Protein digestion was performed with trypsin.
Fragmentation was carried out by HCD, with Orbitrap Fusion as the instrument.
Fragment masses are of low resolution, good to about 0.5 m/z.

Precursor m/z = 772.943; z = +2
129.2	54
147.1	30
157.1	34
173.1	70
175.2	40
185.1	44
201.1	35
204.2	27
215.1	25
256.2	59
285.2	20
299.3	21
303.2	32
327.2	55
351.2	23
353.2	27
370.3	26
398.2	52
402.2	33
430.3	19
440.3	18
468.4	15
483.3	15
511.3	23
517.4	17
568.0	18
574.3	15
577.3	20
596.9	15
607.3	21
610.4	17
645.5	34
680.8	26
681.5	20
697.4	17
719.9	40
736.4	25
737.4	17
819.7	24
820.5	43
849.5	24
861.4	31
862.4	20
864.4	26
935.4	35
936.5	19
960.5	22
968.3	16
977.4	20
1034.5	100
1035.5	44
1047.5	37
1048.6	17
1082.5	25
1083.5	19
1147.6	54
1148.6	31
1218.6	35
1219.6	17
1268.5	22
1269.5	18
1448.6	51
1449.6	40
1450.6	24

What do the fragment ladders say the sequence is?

The neutral mass calculated from the precursor m/z 772.943 and charge 2+ is 1543.871 Da.

y ions in order from the C-terminus, measured from water plus a proton (19.018):
y1 147.1: +128.1 = K/Q
y2 204.2: +57.1 = G
y3 351.2: +147.0 = F
y5 607.3: +256.1 = maybe K/Q + K/Q
y6 736.4: +129.1 = E
y7 849.5: +113.1 = L/I
y8 977.4: +127.9 = K/Q
y9 1034.5: +57.1 = G
y10 1147.6: +113.1 = L/I
y11 1218.6: +71.0 = A
Gap from the last y ion to MH+: 326.3 = maybe Y + Y

Take a proton (1.007) as the start and read the b series from the N-terminus:
b2 185.1: +184.1 = a gap (could be A + L/I, or P + S, in either order)
b3 256.2: +71.1 = A
b4 327.2: +71.0 = A
b5 398.2: +71.0 = A
b6 511.3: +113.1 = L/I

Partial sequence: <184.1>AAALG(K/Q)LE<256.1>FG(K/Q). Each L may be isoleucine.

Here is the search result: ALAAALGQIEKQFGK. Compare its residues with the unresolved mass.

184.1 = AL (calculated 184.121)
256.1 = KQ (calculated 256.154)
Calculated mass 1543.872 Da; observed 1543.871 Da.

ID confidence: very strong
Identified fragments:
m/z 129.2: y1-H2O
m/z 147.1: y1
m/z 157.1: a2
m/z 185.1: b2
m/z 204.2: y2
m/z 256.2: b3
m/z 327.2: b4
m/z 351.2: y3
m/z 370.3: a5
m/z 398.2: b5
m/z 483.3: a6
m/z 511.3: b6
m/z 574.3: y10(2+)
m/z 607.3: y5
m/z 645.5: y12(2+)
m/z 680.8: y13(2+)
m/z 736.4: y6
m/z 849.5: y7
m/z 960.5: y8-NH3
m/z 977.4: y8
m/z 1034.5: y9
m/z 1035.5: y9 iso1
m/z 1147.6: y10
m/z 1148.6: y10 iso1
m/z 1218.6: y11
m/z 1219.6: y11 iso1